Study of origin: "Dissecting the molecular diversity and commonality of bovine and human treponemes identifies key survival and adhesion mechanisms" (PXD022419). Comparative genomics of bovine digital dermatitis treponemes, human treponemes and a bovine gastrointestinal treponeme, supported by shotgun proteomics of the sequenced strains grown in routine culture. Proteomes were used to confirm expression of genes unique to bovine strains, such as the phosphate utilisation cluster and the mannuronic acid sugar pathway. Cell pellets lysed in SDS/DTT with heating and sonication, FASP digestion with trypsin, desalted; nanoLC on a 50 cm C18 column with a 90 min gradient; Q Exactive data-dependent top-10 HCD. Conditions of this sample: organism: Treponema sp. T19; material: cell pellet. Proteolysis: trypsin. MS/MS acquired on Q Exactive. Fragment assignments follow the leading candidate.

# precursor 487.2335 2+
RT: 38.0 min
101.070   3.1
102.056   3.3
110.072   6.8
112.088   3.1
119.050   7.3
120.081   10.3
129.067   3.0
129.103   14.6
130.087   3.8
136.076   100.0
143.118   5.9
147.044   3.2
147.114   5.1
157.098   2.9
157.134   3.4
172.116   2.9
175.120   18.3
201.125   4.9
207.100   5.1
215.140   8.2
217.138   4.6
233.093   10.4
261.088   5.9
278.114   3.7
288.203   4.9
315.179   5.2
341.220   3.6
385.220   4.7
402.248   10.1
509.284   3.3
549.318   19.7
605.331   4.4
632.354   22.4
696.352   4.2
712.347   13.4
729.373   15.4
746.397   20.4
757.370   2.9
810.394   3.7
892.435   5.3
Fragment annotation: 175.120 (y1+ +R), 288.203 (y2+ +L), 402.248 (y3+ +N), 549.318 (y4+ +F), 696.352 (y5+ +M[Oxidation]), 810.394 (y6+ +N), 278.114 (b2+ +YN), 385.220 (y3-NH3+), 632.354 (y5-CH4SO+), 746.397 (y6-CH4SO+), 261.088 (b2-NH3+), 112.088 (imm(R-NH3)), 120.081 (imm(F)), 136.076 (imm(Y))
Rank 1: YNM[Oxidation]FNLR
Estimated confidence: 0.99
Modifications: oxidation on M3
Molecular formula: C43H64N12O12S
Theoretical neutral mass: 972.4487 Da
Explained intensity: 60%
Backbone bonds with an ion: 6 of 6
From protein: Tryptophanase (tnaA, A0AA87NSF4)
Precursor neutral mass: 972.452 Da
Residues the ladder does not order: none